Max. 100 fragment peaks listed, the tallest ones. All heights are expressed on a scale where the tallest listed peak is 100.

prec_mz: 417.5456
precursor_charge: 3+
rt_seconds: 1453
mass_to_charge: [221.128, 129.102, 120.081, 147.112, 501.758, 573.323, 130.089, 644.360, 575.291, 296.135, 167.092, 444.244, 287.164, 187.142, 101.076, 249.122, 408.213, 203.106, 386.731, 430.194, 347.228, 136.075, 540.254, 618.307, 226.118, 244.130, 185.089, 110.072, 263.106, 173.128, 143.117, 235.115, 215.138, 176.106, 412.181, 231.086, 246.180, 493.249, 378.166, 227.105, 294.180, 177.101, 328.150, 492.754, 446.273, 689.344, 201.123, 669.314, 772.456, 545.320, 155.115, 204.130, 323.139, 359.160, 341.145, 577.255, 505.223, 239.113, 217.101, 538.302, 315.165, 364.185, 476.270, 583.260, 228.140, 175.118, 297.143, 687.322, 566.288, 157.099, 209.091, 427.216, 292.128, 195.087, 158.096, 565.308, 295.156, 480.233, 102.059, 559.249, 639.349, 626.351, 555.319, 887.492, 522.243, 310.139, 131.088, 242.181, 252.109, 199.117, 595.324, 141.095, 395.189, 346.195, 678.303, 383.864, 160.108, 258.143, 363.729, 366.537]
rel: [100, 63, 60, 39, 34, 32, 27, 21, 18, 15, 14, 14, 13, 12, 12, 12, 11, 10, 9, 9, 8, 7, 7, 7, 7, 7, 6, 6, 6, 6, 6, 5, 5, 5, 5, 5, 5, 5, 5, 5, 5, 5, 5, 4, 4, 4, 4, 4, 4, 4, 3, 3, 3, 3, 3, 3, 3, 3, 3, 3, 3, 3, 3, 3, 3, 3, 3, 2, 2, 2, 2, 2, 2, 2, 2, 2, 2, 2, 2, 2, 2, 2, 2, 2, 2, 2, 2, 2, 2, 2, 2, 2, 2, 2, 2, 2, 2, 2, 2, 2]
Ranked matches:
1) TFDDKAPETVK [confident, 99%]
Formula: C55H87N13O20
Calculated monoisotopic mass: 1249.6190 Da
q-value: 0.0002
Source protein: Peptidyl-prolyl cis-trans isomerase B (ppiB, P23869)
Taxon: Escherichia coli
Neutral mass: 1249.615 Da
Residues whose order the peaks leave open: none
Ions assigned: a2 221.13, y1-H2O 129.10, F immonium 120.08, y1 147.11, y9(2+) 501.76, y5 573.32, y6 644.36, y10(2+) 575.29, y8(2+) 444.24, y5(2+) 287.16, b2 249.12, y7(2+) 386.73, int. DDKA 430.19, y3 347.23, int. DK 244.13, int. TV-CO 173.13, y2 246.18, y9-NH3(2+) 493.25, int. PET 328.15, y9-H2O(2+) 492.75, int. TV 201.12, y7 772.46, int. DKA 315.17, y4 476.27, y10-H2O(2+) 566.29, int. PETV 427.22, y6-H2O 626.35, int. PET-H2O 310.14, b6 678.30, y10(3+) 383.86

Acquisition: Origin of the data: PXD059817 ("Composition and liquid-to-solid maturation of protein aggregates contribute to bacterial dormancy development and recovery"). This sample is of Escherichia coli origin. Cells lysed by homogenizer and sonication; aggregate pellet washed with Triton X-100/deoxycholate, solubilized in 8 M urea, reduced, alkylated, trypsin digested, C18 cleaned; nano-LC C18 reverse phase, Q Exactive HF positive mode DDA top 10. Recorded for this sample: material: cells; extract: insoluble protein aggregates (detergent-washed pellet). The digest was prepared with trypsin. Measured on Q Exactive HF.